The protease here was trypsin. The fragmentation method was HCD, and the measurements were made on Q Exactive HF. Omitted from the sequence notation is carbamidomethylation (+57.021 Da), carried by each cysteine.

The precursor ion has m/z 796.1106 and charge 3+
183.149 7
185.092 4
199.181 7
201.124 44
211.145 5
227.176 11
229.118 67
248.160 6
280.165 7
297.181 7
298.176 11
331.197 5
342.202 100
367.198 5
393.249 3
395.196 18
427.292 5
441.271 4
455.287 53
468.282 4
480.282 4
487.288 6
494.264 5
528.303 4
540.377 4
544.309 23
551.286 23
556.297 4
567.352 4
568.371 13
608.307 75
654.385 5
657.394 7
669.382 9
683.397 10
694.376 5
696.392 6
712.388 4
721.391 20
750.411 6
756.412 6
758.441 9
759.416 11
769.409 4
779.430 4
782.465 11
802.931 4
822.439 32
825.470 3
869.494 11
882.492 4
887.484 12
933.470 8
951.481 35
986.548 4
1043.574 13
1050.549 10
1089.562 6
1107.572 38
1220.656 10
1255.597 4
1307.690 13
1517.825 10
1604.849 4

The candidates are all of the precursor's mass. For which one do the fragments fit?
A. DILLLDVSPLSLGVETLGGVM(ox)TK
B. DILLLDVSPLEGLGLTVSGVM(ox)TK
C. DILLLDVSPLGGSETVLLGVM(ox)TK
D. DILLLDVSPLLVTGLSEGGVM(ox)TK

Option A.

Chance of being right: 99%
Marked peaks: 248.16 -> y2 | 395.20 -> y3 | 494.26 -> y4 | 551.29 -> y5 | 608.31 -> y6 | 721.39 -> y7 | 822.44 -> y8 | 951.48 -> y9 | 1050.55 -> y10 | 1107.57 -> y11 | 1220.66 -> y12 | 1307.69 -> y13 | 1517.83 -> y15 | 759.42 -> y15²⁺ | 1604.85 -> y16 | 802.93 -> y16²⁺ | 229.12 -> b2 | 342.20 -> b3 | 455.29 -> b4 | 568.37 -> b5 | 683.40 -> b6 | 782.47 -> b7 | 869.49 -> b8 | 331.20 -> y3-CH4SO | 487.29 -> y5-CH4SO | 544.31 -> y6-CH4SO | 657.39 -> y7-CH4SO | 758.44 -> y8-CH4SO | 887.48 -> y9-CH4SO | 933.47 -> y9-H2O | 986.55 -> y10-CH4SO | 1043.57 -> y11-CH4SO | 1089.56 -> y11-H2O | 750.41 -> y15-H2O²⁺ | 201.12 -> a2 | 427.29 -> a4 | 540.38 -> a5 | 183.15 -> PL-CO internal | 185.09 -> SP internal | 199.18 -> IL-CO internal | 211.15 -> PL internal | 227.18 -> IL internal | 280.17 -> SPL-H2O internal | 298.18 -> SPL internal | 441.27 -> LLDV internal | 468.28 -> PLSLG internal | 567.35 -> PLSLGV internal